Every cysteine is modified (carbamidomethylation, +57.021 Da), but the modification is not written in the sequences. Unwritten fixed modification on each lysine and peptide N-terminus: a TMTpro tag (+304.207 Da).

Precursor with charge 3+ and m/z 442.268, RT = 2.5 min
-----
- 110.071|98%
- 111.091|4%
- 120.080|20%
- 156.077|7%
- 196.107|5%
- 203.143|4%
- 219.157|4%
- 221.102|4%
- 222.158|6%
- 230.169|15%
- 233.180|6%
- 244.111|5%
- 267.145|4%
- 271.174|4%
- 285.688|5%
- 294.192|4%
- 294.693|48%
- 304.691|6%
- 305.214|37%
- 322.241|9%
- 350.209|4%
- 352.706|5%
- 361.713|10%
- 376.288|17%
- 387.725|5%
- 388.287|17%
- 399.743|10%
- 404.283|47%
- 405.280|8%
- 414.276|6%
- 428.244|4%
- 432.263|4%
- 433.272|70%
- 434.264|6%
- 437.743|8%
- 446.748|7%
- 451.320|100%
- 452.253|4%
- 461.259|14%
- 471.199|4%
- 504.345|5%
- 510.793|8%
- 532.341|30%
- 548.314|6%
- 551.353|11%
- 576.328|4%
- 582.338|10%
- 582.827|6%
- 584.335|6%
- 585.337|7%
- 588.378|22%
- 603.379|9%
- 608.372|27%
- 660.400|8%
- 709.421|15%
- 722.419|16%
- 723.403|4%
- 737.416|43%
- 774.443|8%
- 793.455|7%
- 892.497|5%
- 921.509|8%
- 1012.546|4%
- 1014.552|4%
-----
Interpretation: QVAGT(-h2o)MK (0.85); something unlisted (0.15)
Modifications: dehydration on T5
Elemental formula: C46[13C]14H103N11[15N]4O15S
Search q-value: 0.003
Precursor neutral mass: 1323.782 Da
Marked peaks: y(1) (451.320), y(4) (722.419), y(4)(2+) (361.713), y(5) (793.455), b(1) (433.272), b(2) (532.341), b(3) (603.379), b(4) (660.400), y(4)-H2O(2+) (352.706), a(1) (405.280), a(2) (504.345), whole tag (305.214)

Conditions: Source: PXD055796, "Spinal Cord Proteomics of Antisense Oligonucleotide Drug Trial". Origin (species): Homo sapiens. Proteins were subjected to digestion with trypsin. The peptide ions were fragmented by HCD; the mass spectrometer was Orbitrap Astral.